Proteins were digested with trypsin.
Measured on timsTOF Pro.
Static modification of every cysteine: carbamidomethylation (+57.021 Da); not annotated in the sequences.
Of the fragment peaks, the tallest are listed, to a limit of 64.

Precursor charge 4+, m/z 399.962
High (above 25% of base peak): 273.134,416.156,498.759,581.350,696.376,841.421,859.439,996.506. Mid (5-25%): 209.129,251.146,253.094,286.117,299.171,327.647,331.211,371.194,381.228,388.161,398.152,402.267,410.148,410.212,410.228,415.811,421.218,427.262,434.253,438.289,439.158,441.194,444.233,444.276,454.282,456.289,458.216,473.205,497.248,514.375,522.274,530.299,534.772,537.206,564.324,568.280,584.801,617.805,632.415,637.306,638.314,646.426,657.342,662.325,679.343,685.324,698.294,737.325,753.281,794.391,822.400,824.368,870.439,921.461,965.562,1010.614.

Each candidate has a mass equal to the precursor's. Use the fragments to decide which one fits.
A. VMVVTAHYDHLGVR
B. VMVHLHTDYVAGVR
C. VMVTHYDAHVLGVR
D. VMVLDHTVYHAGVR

(A)

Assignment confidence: confident, 99%
Matched peaks: y7 859.439 | y5 581.350 | y6 696.376 | HYD internal 416.156 | y8 996.506 | y8 2+ 498.759 | y7-H2O 841.421 | y5-NH3 564.324 | DH internal 253.094 | y7-H2O 2+ 421.218 | y3 331.211 | y6-NH3 679.343 | b10-H2O 2+ 568.280 | y4-NH3 427.262 | b12 2+ 662.325 | y10 2+ 584.801 | b5 530.299